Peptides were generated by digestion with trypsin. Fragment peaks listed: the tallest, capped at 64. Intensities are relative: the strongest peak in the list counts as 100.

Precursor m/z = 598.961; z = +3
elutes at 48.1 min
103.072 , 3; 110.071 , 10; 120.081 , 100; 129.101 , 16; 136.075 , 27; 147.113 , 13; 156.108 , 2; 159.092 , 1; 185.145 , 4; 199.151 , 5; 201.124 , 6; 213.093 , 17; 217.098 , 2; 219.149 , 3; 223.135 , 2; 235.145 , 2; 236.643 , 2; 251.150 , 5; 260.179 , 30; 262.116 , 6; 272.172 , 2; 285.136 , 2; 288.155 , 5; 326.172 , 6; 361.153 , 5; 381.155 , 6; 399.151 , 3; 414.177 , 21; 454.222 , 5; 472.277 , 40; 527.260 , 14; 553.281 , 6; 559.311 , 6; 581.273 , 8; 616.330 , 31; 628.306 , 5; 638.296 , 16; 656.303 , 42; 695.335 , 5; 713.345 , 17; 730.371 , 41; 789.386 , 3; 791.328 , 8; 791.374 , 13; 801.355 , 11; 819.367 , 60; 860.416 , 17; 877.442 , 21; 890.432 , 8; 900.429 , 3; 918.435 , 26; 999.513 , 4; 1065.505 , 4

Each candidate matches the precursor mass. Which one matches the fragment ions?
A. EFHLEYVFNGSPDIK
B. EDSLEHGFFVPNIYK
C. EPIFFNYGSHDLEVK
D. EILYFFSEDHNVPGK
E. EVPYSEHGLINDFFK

(A)

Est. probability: 0.99
Fragment ions: 110.071: imm. H; 120.081: imm. F; 129.101: y1-H2O; 136.075: imm. Y; 147.113: y1; 236.643: y4(2+); 251.150: internal HL; 285.136: internal FH; 326.172: internal PDI; 414.177: b3; 472.277: y4; 527.260: b4; 559.311: y5; 581.273: b9-H2O(2+); 616.330: y6; 628.306: a5; 638.296: b5-H2O; 656.303: b5; 713.345: y7-NH3; 730.371: y7; 791.374: a6; 801.355: b6-H2O; 819.367: b6; 860.416: y8-NH3; 877.442: y8; 900.429: b7-H2O; 918.435: b7; 1065.505: b8